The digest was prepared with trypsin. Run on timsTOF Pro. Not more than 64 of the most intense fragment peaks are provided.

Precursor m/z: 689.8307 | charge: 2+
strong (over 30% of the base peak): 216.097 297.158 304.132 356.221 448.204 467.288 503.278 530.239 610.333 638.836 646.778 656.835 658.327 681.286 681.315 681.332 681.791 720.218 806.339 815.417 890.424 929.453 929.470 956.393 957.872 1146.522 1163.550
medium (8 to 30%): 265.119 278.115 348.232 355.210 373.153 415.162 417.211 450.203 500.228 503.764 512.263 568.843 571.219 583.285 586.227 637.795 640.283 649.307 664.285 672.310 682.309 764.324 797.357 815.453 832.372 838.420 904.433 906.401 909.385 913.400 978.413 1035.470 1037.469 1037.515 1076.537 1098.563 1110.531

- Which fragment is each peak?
  355.210 y3, 815.417 y7, 929.453 y8, 1076.537 y9, 1163.550 y10, 216.097 b2, 450.203 b4, 806.339 b7, 1146.522 y10-NH3, 637.795 y11-NH3²⁺, 681.315 p-NH3²⁺

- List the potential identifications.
  SQSFNNQAFHAK
How sure: high, 99%

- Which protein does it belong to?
  Serine/threonine-protein phosphatase 4 regulatory subunit 4 (PPP4R4, Q6NUP7), residues 773 to 784.

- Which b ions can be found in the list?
  b2, b4 and b7.

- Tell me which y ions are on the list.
  y3, y7, y8, y9 and y10.

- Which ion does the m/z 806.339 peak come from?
  m/z 806.339 corresponds to b7, i.e. the first 7 residues (SQSFNNQ), charge 1+.